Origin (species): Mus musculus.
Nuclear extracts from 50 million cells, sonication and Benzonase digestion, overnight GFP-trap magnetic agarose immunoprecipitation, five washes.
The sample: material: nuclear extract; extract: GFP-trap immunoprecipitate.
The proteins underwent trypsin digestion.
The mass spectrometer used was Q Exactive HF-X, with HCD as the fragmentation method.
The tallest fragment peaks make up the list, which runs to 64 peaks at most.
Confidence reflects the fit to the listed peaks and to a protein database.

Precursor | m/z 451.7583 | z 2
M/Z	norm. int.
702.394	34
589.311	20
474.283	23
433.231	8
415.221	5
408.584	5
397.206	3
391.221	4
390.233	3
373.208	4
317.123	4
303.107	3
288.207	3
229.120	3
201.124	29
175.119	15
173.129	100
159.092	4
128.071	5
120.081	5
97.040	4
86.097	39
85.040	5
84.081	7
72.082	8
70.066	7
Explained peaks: Imm-L/I 86.097, Imm-W 159.092, a2+ 173.129, y1+ 175.119, b2+ 201.124, internal LD 229.120, y2+ 288.207, y3+ 474.283, y4+ 589.311, y5+ 702.394
ID: SLLDWLR, firm, 99%
PTMs: none | Intensity explained: 77% | Backbone bonds with an ion: 5 of 6 | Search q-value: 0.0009 | Protein: Chromodomain-helicase-DNA-binding protein 6 (Chd6, A3KFM7) | Species: Mus musculus